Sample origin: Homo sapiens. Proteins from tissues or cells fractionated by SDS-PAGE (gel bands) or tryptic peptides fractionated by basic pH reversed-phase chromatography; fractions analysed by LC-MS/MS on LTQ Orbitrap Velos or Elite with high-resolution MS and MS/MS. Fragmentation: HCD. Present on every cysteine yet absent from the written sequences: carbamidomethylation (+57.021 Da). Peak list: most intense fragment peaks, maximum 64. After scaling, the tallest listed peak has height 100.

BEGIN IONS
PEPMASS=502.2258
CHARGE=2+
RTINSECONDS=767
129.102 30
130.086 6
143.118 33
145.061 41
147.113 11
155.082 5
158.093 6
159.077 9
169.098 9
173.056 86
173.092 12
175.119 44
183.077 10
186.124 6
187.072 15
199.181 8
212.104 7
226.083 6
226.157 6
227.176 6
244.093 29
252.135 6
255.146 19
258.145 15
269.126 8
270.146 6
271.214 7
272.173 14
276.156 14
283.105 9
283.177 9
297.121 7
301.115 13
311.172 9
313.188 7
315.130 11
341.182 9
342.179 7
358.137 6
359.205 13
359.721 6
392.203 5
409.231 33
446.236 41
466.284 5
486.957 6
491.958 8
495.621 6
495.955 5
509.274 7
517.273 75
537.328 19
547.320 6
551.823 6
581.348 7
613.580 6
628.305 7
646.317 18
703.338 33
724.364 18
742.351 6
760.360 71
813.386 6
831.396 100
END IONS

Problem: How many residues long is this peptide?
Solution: Residue count: 10.

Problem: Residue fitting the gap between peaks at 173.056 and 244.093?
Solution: The two peaks differ by 71.037; this matches alanine (A), residue mass 71.037.

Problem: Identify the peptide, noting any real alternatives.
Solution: [+43.0058]-EAGGEASSPR
Confidence in the match: firm, 99%

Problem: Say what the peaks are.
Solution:
ion	m/z
a1	145.061
y1-NH3	158.093
internal AS	159.077
b1	173.056
y1	175.119
internal GE	187.072
b2-H2O	226.083
b2	244.093
y2-NH3	255.146
y2	272.173
b3-H2O	283.105
b3	301.115
internal AGGE	315.130
y3-NH3	342.179
b4	358.137
y3	359.205
y4	446.236
y5	517.273
y6-H2O	628.305
y6	646.317
y7	703.338
y8-H2O	742.351
y8	760.360
y9-H2O	813.386
y9	831.396

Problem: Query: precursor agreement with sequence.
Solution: The theoretical value, m/z 502.2256, yields a relative error of +0.4 ppm.

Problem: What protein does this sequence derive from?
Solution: Docking protein 2 (DOK2, O60496), residues 70 to 79.